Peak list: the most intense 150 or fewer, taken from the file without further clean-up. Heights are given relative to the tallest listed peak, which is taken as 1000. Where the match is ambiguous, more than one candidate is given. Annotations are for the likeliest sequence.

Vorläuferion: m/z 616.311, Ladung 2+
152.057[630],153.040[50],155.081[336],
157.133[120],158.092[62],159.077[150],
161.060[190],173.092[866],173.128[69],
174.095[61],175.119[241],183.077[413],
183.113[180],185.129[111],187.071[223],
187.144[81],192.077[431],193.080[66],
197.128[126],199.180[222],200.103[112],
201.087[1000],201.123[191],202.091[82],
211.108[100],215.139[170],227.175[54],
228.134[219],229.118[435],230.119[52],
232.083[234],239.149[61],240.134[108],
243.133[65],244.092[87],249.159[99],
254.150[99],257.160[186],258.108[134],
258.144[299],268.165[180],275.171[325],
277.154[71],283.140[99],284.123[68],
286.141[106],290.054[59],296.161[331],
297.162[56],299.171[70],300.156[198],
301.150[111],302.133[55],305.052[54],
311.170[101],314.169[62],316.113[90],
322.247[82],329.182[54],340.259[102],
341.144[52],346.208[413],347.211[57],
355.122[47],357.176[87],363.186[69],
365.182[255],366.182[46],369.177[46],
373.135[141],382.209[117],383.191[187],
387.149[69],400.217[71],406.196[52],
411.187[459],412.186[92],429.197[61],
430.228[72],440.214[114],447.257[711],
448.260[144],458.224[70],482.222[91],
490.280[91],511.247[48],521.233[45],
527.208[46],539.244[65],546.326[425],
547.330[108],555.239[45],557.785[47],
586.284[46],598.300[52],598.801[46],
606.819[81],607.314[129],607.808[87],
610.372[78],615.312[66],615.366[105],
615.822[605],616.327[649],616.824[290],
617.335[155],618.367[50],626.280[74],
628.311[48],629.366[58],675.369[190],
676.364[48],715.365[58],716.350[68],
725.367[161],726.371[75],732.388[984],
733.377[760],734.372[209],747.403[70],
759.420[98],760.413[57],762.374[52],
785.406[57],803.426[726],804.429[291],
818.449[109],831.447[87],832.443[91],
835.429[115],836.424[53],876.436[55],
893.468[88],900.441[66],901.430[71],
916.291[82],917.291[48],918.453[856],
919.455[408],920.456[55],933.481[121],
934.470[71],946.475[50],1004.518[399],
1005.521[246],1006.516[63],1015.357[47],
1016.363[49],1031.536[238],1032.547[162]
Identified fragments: 275.17: y2 | 346.21: y3 | 447.26: y4 | 546.33: y5 | 675.37: y6 | 732.39: y7 | 803.43: y8 | 918.45: y9 | 1031.54: y10 | 201.09: b2 | 314.17: b3 | 429.20: b4 | 257.16: y2-H2O | 258.14: y2-NH3 | 329.18: y3-NH3 | 430.23: y4-NH3 | 715.37: y7-NH3 | 900.44: y9-H2O | 901.43: y9-NH3 | 183.08: b2-H2O | 296.16: b3-H2O | 411.19: b4-H2O | 482.22: b5-H2O | 539.24: b6-H2O | 173.09: a2 | 157.13: int AL-CO | 159.08: int DA-CO | 173.13: int VT-CO | 183.11: int VT-H2O | 185.13: int AL | 187.07: int DA | 200.10: int AQ | 201.12: int VT | 229.12: int LD | 244.09: int DAG | 258.11: int AGE | 283.14: int TAQ-H2O | 286.14: int GEV | 300.16: int ALD | 301.15: int TAQ | 357.18: int LDAG | 373.14: int DAGE | 400.22: int VTAQ | 174.10: a2+i | 202.09: b2+i | 230.12: int LD+i | 297.16: b3-H2O+i | 347.21: y3+i | 448.26: y4+i | 547.33: y5+i | 804.43: y8+i | 919.46: y9+i | 920.46: y9+2i | 1032.55: y10+i
Plausible peptides:
1. EALDAGEVTAQK (prob. 99%)
Chemical formula: C51H86N14O21
Calculated monoisotopic mass: 1230.6092 Da
Bonds covered: 9 of 11
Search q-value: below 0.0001
Protein: Chaperone protein ClpB (clpB, Q5LND5)
Position in protein: 124-135
Species: Ruegeria pomeroyi

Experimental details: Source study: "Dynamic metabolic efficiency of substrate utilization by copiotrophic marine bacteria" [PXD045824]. The study's record names Alteromonas macleodii and Ruegeria pomeroyi DSS-3. Conditions of this sample: strain: DSS-3; material: cells; medium: glucose + acetate. The proteins underwent trypsin digestion. Acquired on Orbitrap Fusion.